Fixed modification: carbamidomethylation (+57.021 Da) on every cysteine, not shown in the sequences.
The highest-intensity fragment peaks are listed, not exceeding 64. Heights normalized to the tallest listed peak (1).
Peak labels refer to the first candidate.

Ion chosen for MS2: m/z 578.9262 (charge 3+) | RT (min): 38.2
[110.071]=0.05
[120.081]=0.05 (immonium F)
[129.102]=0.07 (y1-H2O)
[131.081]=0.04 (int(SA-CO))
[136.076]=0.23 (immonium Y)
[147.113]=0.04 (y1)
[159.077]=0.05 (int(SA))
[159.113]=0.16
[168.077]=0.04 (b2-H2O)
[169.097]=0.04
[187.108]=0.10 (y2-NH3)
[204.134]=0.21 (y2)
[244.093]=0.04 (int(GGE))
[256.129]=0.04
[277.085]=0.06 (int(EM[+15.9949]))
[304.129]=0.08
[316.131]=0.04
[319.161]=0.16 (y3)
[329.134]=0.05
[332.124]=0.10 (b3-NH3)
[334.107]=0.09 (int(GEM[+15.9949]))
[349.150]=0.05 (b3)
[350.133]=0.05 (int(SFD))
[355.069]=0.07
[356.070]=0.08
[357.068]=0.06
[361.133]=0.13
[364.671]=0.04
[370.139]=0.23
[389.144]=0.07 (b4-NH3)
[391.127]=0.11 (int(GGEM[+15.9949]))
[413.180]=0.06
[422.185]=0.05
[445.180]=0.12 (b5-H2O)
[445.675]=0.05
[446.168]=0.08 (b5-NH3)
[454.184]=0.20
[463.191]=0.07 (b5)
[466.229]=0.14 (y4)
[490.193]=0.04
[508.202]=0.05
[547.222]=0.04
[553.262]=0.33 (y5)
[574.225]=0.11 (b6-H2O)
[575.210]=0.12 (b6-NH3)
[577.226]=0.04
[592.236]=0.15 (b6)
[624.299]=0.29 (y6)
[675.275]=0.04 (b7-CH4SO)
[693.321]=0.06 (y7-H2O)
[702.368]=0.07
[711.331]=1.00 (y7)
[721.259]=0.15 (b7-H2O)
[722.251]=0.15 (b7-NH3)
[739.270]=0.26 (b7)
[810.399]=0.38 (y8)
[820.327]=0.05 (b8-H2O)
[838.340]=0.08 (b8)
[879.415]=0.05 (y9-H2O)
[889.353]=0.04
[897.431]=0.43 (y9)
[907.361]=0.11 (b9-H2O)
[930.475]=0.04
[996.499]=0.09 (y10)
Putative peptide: QGYGGEM[+15.9949]VSVSASFDGK (prob. 0.99)
Modified residues: oxidation on M7
Formula: C73H111N19O28S
Theoretical neutral mass: 1733.7567 Da
Error: +0.1 ppm
Intensity explained: 77%
Bond coverage: 13 of 16
Protein: Sex comb on midleg-like protein 4 (SCML4, Q8N228)
Position in protein: 154-170
Precursor neutral mass: 1733.757 Da

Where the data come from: Taxonomy: Homo sapiens. Proteolysis: trypsin. Fragmentation by HCD.